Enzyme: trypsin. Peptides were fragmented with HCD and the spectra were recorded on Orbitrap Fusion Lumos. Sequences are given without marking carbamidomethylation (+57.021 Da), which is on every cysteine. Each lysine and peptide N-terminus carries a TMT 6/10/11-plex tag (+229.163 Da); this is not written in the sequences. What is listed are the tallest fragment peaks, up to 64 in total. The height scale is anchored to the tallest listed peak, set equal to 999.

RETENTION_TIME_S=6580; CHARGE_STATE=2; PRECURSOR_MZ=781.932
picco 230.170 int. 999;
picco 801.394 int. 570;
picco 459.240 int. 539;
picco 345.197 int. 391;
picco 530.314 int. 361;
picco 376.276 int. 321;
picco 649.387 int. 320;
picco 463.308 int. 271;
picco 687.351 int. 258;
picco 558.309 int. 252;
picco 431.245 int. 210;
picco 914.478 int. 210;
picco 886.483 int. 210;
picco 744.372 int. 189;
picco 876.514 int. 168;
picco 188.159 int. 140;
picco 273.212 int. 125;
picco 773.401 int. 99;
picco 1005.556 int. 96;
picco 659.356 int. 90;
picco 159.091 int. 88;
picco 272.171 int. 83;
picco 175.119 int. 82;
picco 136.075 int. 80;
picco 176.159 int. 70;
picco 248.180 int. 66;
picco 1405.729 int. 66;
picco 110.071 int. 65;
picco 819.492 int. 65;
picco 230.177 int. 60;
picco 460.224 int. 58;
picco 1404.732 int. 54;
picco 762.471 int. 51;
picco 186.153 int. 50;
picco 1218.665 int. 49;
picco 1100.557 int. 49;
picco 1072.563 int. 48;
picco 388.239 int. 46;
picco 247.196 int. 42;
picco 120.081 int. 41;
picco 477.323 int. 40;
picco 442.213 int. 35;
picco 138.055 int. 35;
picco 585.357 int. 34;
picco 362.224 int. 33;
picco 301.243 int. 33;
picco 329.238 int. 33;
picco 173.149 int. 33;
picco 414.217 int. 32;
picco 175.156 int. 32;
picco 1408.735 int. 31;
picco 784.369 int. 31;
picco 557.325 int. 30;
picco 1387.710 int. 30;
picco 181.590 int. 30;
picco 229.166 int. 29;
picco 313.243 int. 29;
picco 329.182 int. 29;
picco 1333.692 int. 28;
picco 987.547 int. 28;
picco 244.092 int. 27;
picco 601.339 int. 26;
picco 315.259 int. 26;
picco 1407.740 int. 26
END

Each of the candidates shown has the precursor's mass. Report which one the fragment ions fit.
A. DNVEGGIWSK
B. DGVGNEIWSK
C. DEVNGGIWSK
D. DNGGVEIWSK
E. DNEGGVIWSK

A, sequence DNVEGGIWSK. Count of matched b and y ions: 16 for A, 11 for B, 13 for C, 10 for D and 10 for E.

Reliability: confident
Matched peaks: 159.091 (immonium W), 230.170 (cleaved tag), 244.092 (int EGG), 345.197 (b1), 376.276 (y1), 414.217 (int GGIW), 431.245 (a2), 442.213 (b2-NH3), 459.240 (b2), 463.308 (y2), 530.314 (a3), 558.309 (b3), 649.387 (y3), 659.356 (a4), 687.351 (b4), 744.372 (b5), 762.471 (y4), 773.401 (a6), 784.369 (b6-NH3), 801.394 (b6), 819.492 (y5), 876.514 (y6), 886.483 (a7), 914.478 (b7), 987.547 (y7-H2O), 1005.556 (y7), 1072.563 (a8), 1100.557 (b8), 1218.665 (y9)